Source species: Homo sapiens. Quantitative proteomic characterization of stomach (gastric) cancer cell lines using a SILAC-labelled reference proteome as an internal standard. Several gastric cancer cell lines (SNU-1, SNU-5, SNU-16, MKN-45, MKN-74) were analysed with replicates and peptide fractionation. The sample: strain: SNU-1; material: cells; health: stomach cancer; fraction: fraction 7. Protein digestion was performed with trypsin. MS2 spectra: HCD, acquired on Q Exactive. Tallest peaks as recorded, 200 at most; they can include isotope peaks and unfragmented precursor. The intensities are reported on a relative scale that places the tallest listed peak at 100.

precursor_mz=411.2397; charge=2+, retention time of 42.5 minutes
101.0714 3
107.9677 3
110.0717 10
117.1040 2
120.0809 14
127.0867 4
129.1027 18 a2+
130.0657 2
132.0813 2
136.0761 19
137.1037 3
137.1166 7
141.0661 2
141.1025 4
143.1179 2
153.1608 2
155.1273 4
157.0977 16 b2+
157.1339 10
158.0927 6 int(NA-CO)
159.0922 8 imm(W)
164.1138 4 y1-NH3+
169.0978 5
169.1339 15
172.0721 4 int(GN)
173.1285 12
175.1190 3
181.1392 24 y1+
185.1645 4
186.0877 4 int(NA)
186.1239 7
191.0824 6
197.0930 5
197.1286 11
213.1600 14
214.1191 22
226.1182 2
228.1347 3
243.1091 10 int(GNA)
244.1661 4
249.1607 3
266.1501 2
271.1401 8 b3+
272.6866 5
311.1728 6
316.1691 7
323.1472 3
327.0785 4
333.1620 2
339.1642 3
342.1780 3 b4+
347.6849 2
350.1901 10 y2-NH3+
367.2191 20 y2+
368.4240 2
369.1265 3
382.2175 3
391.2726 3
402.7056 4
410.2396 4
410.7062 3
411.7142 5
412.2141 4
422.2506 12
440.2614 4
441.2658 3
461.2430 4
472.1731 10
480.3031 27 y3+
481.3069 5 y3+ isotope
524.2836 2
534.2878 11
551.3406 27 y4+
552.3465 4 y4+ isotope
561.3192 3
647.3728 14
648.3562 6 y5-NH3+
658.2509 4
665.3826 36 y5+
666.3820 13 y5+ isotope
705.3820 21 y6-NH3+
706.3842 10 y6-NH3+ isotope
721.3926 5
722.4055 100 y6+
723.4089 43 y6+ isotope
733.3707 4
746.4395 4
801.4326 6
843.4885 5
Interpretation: VGNALWR(+6) (firm)
Modified residues: a heavy SILAC label on R7 | Formula: C31[13C]6H58N12O9 | Error: -0.3 ppm | Explained intensity: 54% | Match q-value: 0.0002 | Organism: Homo sapiens | Observed mass: 820.465 Da